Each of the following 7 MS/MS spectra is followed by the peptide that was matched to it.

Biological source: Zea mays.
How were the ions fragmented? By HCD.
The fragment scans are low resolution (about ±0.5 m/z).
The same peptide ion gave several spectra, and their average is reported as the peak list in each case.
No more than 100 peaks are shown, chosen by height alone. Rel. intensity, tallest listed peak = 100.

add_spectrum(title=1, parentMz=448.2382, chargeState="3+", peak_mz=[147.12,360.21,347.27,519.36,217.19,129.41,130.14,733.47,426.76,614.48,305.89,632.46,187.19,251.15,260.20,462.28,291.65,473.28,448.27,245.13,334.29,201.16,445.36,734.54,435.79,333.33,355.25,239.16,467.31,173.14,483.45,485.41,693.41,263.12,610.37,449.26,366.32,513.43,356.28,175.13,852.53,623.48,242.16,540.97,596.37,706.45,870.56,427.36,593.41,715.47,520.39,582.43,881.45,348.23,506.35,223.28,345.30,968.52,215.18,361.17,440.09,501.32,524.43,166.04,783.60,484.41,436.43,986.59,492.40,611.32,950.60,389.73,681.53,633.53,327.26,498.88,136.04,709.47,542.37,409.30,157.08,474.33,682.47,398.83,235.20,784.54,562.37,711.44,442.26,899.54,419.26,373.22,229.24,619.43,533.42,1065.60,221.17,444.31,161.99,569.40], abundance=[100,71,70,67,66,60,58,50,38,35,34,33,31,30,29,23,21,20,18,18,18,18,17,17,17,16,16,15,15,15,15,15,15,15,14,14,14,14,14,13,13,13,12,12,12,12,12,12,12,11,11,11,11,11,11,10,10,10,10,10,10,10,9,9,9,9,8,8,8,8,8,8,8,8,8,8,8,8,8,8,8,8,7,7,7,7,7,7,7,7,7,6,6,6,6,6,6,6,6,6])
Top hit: PFDLHTIGN(deam)SIK
Confidence: high
Modifications: deamidation on N9
Intensity explained: 49%
Marked peaks:
| m/z | ion |
|---|---|
| 147.12 | y1 |
| 260.20 | y2 |
| 347.27 | y3 |
| 462.28 | y4 |
| 519.36 | y5 |
| 632.46 | y6 |
| 733.47 | y7 |
| 870.56 | y8 |
| 435.79 | y8++ |
| 492.40 | y9++ |
| 623.48 | y11++ |
| 245.13 | b2 |
| 360.21 | b3 |
| 473.28 | b4 |
| 610.37 | b5 |
| 305.89 | b5++ |
| 711.44 | b6 |
| 881.45 | b8 |
| 498.88 | b9++ |
| 542.37 | b10++ |
| 130.14 | y1-NH3 |
| 444.31 | y4-H2O |
| 501.32 | y5-H2O |
| 693.41 | b6-H2O |
| 1065.60 | b10-H2O |
| 533.42 | b10-H2O++ |
| 217.19 | a2 |
| 361.17 | b3 13C |
| 474.33 | b4 13C |
| 520.39 | y5 13C |
| 633.53 | y6 13C |
| 734.54 | y7 13C |

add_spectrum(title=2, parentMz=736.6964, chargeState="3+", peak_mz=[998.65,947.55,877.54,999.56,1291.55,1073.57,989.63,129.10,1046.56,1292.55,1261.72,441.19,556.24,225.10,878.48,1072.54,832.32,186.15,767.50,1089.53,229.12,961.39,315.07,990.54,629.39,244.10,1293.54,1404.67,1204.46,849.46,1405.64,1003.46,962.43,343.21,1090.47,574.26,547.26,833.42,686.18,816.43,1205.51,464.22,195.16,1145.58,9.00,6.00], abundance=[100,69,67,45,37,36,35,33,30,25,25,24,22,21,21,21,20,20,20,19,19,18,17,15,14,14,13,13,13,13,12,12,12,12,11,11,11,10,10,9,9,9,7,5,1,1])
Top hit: LVELGYEISDKEFEDFFK
Confidence: high
Modifications: none
Intensity explained: 55%
Marked peaks:
| m/z | ion |
|---|---|
| 441.19 | y3 |
| 556.24 | y4 |
| 343.21 | y5++ |
| 832.32 | y6 |
| 961.39 | y7 |
| 1089.53 | y8 |
| 1204.46 | y9 |
| 1291.55 | y10 |
| 1404.67 | y11 |
| 767.50 | y12++ |
| 877.54 | y14++ |
| 998.65 | y16++ |
| 129.10 | y1-H2O |
| 1072.54 | y8-NH3 |
| 989.63 | y16-H2O++ |
| 195.16 | b2-H2O |
| 833.42 | y6 13C |
| 962.43 | y7 13C |
| 1090.47 | y8 13C |
| 1205.51 | y9 13C |
| 1292.55 | y10 13C |
| 1405.64 | y11 13C |

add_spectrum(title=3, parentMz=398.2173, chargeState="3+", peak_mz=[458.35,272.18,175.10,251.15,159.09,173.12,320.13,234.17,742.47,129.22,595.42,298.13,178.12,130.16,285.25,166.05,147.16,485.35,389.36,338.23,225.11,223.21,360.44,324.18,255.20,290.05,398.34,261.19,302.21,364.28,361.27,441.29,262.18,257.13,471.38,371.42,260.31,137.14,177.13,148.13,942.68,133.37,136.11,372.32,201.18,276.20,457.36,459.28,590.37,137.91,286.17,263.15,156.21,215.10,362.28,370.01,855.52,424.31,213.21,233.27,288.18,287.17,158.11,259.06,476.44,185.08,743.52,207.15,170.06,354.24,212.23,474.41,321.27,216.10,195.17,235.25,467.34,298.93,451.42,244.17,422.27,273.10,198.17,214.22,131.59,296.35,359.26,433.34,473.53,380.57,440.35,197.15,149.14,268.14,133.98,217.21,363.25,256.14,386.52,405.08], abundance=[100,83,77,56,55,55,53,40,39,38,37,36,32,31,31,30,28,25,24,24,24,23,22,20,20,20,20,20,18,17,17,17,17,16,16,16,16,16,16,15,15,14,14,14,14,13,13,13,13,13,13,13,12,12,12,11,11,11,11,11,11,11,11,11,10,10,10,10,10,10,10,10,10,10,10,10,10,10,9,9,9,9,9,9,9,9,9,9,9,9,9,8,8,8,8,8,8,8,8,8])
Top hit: LHSIFHWPR
Confidence: high
Modifications: none
Intensity explained: 34%
Marked peaks:
| m/z | ion |
|---|---|
| 175.10 | y1 |
| 272.18 | y2 |
| 458.35 | y3 |
| 595.42 | y4 |
| 298.13 | y4++ |
| 742.47 | y5 |
| 855.52 | y6 |
| 942.68 | y7 |
| 251.15 | b2 |
| 338.23 | b3 |
| 451.42 | b4 |
| 320.13 | b3-H2O |
| 223.21 | a2 |
| 159.09 | Imm-W |
| 459.28 | y3 13C |
| 743.52 | y5 13C |

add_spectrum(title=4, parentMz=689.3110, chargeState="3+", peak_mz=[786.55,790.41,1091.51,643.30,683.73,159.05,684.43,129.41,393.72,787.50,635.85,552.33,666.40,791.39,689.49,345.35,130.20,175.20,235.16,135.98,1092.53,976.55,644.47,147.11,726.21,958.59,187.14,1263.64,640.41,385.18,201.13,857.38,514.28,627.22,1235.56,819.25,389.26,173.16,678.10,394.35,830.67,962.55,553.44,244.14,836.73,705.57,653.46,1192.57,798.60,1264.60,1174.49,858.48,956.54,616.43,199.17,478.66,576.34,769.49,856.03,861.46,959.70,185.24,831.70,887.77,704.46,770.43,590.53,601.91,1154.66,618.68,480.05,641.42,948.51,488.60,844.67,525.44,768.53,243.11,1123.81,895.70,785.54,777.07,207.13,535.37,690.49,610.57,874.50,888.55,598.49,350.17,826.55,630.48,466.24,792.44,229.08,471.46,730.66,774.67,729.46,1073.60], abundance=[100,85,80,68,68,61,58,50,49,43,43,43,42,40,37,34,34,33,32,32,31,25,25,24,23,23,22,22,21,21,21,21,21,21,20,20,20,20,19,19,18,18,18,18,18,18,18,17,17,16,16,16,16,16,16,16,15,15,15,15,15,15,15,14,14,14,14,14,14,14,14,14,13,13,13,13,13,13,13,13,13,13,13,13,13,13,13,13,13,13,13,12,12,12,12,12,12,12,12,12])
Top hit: QMRDEFWDTAPHYGGQK
Confidence: high
Modifications: none
Intensity explained: 37%
Marked peaks:
| m/z | ion |
|---|---|
| 147.11 | y1 |
| 389.26 | y4 |
| 552.33 | y5 |
| 345.35 | y6++ |
| 786.55 | y7 |
| 393.72 | y7++ |
| 857.38 | y8 |
| 958.59 | y9 |
| 480.05 | y9++ |
| 1073.60 | y10 |
| 630.48 | y11++ |
| 535.37 | y5-NH3 |
| 769.49 | y7-NH3 |
| 514.28 | b4-NH3 |
| 643.30 | b5-NH3 |
| 790.41 | b6-NH3 |
| 768.53 | y13++ or y7-H2O |
| 683.73 | prec-H2O+++ |
| 135.98 | Imm-Y |
| 159.05 | Imm-W |
| 553.44 | y5 13C |
| 644.47 | b5-NH3 13C |
| 787.50 | y7 13C |
| 791.39 | b6-NH3 13C |
| 959.70 | y9 13C |

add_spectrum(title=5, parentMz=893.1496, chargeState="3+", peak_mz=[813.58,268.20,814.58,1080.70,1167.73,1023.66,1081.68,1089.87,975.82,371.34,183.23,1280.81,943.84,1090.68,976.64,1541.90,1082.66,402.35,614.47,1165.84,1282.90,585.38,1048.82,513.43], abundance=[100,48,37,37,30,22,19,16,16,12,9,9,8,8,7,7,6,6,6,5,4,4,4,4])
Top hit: LTALTDISLAHNM(ox)LSGPIPNLSNLR
Confidence: fairly high
Modifications: oxidation on M13
Intensity explained: 87%
Marked peaks:
| m/z | ion |
|---|---|
| 402.35 | y3 |
| 813.58 | y7 |
| 1023.66 | y9 |
| 1080.70 | y10 |
| 1167.73 | y11 |
| 1280.81 | y12 |
| 1541.90 | y14 |
| 975.82 | y18++ |
| 1089.87 | y20++ |
| 1282.90 | y24++ |
| 585.38 | y5-NH3 |
| 268.20 | b3-H2O |
| 371.34 | a4 |
| 814.58 | y7 13C |
| 1081.68 | y10 13C |

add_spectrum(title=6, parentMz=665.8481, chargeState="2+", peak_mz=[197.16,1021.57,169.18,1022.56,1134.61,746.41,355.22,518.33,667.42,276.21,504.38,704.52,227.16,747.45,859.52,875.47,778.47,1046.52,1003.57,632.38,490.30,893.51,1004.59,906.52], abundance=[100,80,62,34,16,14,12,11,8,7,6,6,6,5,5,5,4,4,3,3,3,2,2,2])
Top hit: PVIPEQYLDEK
Confidence: fairly high
Modifications: none
Intensity explained: 81%
Marked peaks:
| m/z | ion |
|---|---|
| 276.21 | y2 |
| 504.38 | y4 |
| 1021.57 | y8 |
| 1134.61 | y9 |
| 197.16 | b2 |
| 778.47 | y6-NH3 |
| 906.52 | y7-H2O |
| 1003.57 | y8-H2O |
| 518.33 | b5-H2O |
| 169.18 | a2 |
| 1022.56 | y8 13C |

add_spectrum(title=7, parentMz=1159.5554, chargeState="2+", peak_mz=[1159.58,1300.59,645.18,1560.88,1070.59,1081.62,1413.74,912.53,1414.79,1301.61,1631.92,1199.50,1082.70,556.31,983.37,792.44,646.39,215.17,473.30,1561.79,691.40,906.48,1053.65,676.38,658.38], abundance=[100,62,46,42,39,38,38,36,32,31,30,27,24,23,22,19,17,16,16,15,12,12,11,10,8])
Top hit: LTDDEIAFITESASNYSNLSK
Confidence: fairly high
Modifications: none
Intensity explained: 58%
Marked peaks:
| m/z | ion |
|---|---|
| 912.53 | y8 |
| 983.37 | y9 |
| 1070.59 | y10 |
| 1199.50 | y11 |
| 1300.59 | y12 |
| 1413.74 | y13 |
| 1560.88 | y14 |
| 1631.92 | y15 |
| 215.17 | b2 |
| 1053.65 | y10-NH3 |
| 556.31 | b5-H2O |
| 1301.61 | y12 13C |
| 1414.79 | y13 13C |
| 1561.79 | y14 13C |